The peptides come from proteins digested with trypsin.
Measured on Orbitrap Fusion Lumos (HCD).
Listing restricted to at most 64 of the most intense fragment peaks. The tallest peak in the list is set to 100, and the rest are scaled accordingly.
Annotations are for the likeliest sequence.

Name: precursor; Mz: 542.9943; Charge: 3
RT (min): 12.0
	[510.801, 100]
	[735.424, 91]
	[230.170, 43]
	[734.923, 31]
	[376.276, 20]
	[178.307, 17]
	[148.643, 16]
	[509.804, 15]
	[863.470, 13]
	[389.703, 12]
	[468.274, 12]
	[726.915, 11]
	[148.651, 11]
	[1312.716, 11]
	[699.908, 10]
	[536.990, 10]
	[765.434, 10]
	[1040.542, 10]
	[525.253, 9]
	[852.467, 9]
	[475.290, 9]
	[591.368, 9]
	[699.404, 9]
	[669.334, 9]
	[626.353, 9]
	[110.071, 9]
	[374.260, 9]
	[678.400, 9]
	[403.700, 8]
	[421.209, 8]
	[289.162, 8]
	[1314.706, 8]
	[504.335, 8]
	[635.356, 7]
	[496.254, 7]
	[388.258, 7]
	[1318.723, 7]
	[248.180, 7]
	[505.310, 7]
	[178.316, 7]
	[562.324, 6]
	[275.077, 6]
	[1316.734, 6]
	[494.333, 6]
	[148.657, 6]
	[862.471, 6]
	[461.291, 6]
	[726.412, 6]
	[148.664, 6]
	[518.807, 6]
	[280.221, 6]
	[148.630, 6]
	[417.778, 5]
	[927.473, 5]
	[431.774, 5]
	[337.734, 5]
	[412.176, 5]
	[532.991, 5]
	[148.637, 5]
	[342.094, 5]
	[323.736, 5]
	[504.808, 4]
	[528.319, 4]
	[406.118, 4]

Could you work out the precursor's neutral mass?
Result 1625.961 Da; calc: (m/z − 1.00728) × 3.

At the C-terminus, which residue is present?
K, lysine.

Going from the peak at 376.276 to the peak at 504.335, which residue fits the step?
The two peaks differ by 128.059; this matches glutamine (Q), residue mass 128.059.

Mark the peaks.
376.276 -> y1 +K[TMT6plex], 504.335 -> y2 +Q, 591.368 -> y3 +S, 678.400 -> y4 +S, 765.434 -> y5 +S, 852.467 -> y6 +S, 1040.542 -> y8 +ST, 337.734 -> b2 2+ +[TMT6plex]-K[TMT6plex]S, 388.258 -> b3 2+ +T, 431.774 -> b4 2+ +S, 475.290 -> b5 2+ +S, 518.807 -> b6 2+ +S, 562.324 -> b7 2+ +S, 626.353 -> b8 2+ +Q, 509.804 -> b6-H2O 2+, 536.990 -> prec-H2O 3+, 230.170 -> whole tag

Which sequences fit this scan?
[TMT6plex]-K[TMT6plex]STSSSSQK[TMT6plex]
ID confidence: 99%

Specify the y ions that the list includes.
y1, y2, y3, y4, y5, y6 and y8.

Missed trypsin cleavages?
1, namely after K1.